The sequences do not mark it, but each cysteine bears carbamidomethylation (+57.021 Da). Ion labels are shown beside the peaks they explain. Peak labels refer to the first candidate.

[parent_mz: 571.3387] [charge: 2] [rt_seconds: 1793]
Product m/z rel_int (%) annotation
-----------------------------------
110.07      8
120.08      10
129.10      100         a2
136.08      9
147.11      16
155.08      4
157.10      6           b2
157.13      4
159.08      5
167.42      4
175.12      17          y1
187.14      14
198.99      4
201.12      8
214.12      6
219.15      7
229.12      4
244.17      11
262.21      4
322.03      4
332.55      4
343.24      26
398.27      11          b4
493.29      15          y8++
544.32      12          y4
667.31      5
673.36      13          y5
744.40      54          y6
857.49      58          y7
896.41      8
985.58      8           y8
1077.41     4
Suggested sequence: GVKLAELQQR
Confidence in the match: 0.99
Molecular formula: C49H88N16O15; Theoretical neutral mass: 1140.6615 Da; Explained intensity: 64%; Bond coverage: 6 of 9; Taxon: Homo sapiens; Precursor neutral mass: 1140.663 Da; Order taken from the database: G1-V2, L7-Q9

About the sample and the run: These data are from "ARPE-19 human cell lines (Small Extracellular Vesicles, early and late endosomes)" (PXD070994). Sample species: Homo sapiens. The sample: strain: ARPE-19; material: late endosomes; genotype: wild type. Protein digestion was performed with trypsin. Measured on Q Exactive HF.